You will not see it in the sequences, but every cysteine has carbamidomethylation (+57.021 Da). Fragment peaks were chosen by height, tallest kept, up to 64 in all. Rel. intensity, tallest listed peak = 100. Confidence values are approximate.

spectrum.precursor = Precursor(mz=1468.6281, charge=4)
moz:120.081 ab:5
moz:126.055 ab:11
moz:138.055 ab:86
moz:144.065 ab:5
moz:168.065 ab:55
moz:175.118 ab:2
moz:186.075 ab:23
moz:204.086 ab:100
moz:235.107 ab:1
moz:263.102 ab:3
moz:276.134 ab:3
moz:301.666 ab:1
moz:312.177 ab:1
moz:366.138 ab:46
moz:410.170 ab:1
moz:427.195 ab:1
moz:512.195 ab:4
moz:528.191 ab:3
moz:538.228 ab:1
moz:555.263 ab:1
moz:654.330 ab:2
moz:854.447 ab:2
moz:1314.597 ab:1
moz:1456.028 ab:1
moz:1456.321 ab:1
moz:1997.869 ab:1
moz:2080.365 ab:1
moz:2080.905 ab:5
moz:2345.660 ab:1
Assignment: unknown

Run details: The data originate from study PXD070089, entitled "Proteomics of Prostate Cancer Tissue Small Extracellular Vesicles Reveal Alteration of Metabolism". Origin (species): Mus musculus. Conditions of this sample: material: prostate tissue small extracellular vesicles; extract: ultracentrifugation with iodixanol density cushion. Enzyme: trypsin. The instrument in this experiment was Q Exactive HF; ions were fragmented by HCD.